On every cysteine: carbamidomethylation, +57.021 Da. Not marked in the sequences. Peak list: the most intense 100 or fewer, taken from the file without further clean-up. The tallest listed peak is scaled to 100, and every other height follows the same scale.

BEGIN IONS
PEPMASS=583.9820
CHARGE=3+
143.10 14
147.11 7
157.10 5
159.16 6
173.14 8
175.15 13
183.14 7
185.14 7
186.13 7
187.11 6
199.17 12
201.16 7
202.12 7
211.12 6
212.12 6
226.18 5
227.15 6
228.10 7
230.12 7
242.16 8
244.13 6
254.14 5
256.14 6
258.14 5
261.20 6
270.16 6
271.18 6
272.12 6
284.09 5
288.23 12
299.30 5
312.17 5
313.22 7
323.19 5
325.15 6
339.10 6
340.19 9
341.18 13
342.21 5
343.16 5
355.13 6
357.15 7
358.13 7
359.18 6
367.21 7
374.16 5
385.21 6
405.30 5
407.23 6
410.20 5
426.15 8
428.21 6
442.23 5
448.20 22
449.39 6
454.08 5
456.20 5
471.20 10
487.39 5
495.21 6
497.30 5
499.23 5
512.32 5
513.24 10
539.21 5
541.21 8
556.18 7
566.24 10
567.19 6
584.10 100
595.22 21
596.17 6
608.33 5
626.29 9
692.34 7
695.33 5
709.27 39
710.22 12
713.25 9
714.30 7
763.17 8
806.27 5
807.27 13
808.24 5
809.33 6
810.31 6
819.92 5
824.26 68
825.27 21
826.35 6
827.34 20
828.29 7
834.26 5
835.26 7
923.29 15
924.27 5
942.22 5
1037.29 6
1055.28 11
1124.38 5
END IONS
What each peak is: 175.15 -> y1, 288.23 -> y2, 448.20 -> y3, 595.22 -> y4, 709.27 -> y5, 824.26 -> y6, 923.29 -> y7, 1037.29 -> y8, 1124.38 -> y9, 242.16 -> b2, 426.15 -> b4, 513.24 -> b5, 626.29 -> b6, 713.25 -> b7, 357.15 -> b7++, 827.34 -> b8, 157.10 -> y1-H2O, 270.16 -> y2-H2O, 806.27 -> y6-H2O, 807.27 -> y6-NH3, 495.21 -> b5-H2O, 608.33 -> b6-H2O, 695.33 -> b7-H2O, 405.30 -> b8-H2O++, 512.32 -> b10-H2O++, 449.39 -> y3 iso1, 596.17 -> y4 iso1, 710.22 -> y5 iso1, 808.24 -> y6-NH3 iso1, 825.27 -> y6 iso1, 828.29 -> b8 iso1, 924.27 -> y7 iso1
Proposed peptides:
  IKIASLSNVDNFCIR (confidence 99%)
PTMs: only the fixed ones; Chemical formula: C76H128N22O23S; Calculated monoisotopic mass: 1748.9243 Da; Error: -0.1 ppm; Precursor neutral mass: 1748.924 Da

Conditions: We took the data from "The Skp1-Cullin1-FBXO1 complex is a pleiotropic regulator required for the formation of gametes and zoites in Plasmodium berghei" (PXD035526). Organism of origin: Plasmodium berghei anka. Sample conditions: strain: ANKA; extract: anti-HA co-immunoprecipitation. Fragment tolerance: 0.5 m/z.